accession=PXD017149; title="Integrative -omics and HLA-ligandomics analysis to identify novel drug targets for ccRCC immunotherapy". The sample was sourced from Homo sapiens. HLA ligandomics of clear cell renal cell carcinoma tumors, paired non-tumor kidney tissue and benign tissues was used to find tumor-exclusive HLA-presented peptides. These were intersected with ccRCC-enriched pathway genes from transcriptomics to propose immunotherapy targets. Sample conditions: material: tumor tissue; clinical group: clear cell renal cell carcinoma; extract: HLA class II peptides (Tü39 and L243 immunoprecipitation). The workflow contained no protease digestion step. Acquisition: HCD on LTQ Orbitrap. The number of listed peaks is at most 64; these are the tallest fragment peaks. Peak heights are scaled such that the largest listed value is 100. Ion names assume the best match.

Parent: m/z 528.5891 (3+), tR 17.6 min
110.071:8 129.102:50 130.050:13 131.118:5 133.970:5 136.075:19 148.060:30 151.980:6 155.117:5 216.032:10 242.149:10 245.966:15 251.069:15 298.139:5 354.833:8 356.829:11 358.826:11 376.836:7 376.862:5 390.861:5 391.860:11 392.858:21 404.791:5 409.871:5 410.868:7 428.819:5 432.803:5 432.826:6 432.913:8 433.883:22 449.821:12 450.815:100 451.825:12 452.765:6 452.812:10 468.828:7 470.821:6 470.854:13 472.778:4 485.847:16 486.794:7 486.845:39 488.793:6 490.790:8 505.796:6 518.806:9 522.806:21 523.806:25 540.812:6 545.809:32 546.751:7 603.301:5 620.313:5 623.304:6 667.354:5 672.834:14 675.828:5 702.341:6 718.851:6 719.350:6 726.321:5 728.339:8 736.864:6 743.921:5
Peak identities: imm H = 110.071 | y1-H2O = 130.050 | imm Y = 136.075 | y1 = 148.060 | y2 = 251.069 | b3-NH3 = 298.139 | b12^2+ = 718.851 | b12^2+ iso1 = 719.350
Candidates:
1. KADYEKHKVYACE: 90%
Mods: none
Theoretical neutral mass: 1582.7450 Da
Mass error: +0.3 ppm
Matched intensity: 13%
Backbone bonds with an ion: 2 of 12
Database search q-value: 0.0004
Residues whose order the peaks leave open: K1-A11